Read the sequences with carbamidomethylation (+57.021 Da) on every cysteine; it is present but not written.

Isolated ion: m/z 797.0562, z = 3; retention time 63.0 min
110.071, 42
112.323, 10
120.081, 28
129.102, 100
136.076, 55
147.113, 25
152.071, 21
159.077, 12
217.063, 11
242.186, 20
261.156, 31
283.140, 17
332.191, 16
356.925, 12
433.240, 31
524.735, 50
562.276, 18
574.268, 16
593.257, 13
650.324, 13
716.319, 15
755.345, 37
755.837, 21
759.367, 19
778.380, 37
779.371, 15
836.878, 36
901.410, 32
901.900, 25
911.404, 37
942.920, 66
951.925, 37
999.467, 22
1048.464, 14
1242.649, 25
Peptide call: CRAPEVSQ(-17.03)HVYQAYETILKN
P(correct): 35%
Observed mass: 2388.147 Da
Ion assignments:
* 261.156 = y2
* 1242.649 = y10
* 911.404 = b8
* 1048.464 = b9
* 524.735 = b9++
* 574.268 = b10++
* 755.345 = b13++
* 836.878 = b14++
* 901.410 = b15++
* 951.925 = b16++
* 942.920 = b16-H2O++
* 999.467 = b17-H2O++
* 242.186 = int LK
* 110.071 = immonium H
* 136.076 = immonium Y

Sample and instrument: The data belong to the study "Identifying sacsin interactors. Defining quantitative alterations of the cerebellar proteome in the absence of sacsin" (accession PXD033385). The study's record names Homo sapiens and Mus musculus. Sample conditions: strain: C57BL/6; material: cerebellum; genotype: Sacs knockout; extract: whole tissue lysate (8 M urea); method: Orbitrap Exploris 480. Peptides were generated by digestion with trypsin. Fragmentation: HCD.